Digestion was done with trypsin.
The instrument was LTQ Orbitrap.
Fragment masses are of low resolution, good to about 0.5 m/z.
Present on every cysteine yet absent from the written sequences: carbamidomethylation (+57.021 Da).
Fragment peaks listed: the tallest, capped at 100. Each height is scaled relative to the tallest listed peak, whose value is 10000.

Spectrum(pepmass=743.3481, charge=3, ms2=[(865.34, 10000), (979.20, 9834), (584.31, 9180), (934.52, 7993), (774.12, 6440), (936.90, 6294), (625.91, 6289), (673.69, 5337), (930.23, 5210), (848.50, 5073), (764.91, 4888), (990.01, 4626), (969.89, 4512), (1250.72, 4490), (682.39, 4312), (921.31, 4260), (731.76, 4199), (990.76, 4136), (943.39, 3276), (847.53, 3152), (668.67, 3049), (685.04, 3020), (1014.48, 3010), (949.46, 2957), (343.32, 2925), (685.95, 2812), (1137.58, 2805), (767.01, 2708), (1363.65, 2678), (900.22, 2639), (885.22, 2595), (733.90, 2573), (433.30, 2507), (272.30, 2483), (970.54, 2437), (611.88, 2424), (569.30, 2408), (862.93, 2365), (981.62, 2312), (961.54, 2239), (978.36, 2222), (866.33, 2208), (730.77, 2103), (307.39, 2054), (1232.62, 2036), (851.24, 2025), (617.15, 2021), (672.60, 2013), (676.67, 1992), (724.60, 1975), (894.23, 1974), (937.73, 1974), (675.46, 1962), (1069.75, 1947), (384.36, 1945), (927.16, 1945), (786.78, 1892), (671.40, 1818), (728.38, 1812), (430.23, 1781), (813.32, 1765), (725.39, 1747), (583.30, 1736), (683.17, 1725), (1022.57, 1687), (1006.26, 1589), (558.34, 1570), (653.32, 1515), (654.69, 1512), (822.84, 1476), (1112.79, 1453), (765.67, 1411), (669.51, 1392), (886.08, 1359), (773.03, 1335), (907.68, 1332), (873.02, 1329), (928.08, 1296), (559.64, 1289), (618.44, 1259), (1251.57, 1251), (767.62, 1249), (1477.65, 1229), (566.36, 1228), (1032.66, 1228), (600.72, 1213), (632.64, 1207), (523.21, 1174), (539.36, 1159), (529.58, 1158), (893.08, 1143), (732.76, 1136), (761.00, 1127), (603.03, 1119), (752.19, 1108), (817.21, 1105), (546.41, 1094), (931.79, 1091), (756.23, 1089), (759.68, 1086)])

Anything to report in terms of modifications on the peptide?
Yes, specifically phosphorylation on S15.

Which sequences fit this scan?
SLLQDVHGGDDLLNS(+79.97)PGSAPR (confidence 99%)

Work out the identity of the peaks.
272.30 = y2, 343.32 = y3, 430.23 = y4, 539.36 = b5-H2O, 546.41 = y10++, 566.36 = y6-H2O, 569.30 = b11++, 584.31 = y6, 625.91 = b12++, 653.32 = y7-H3PO4, 682.39 = b13++, 774.12 = b15-H3PO4++, 822.84 = b15++ or b16-H3PO4++, 851.24 = b17-H3PO4++, 865.34 = y8, 866.33 = y8 13C, 894.23 = y17++, 900.22 = b17++, 907.68 = b9, 930.23 = b19-H3PO4++, 934.52 = b18-H2O++, 943.39 = b18++, 978.36 = y9, 979.20 = b19++, 1014.48 = y19++, 1022.57 = b10, 1137.58 = b11, 1250.72 = b12, 1251.57 = b12 13C, 1363.65 = b13, 1477.65 = b14

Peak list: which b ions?
b9, b10, b11, b12, b13, b14, b17, b18 and b19.

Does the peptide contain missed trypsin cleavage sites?
No missed cleavages.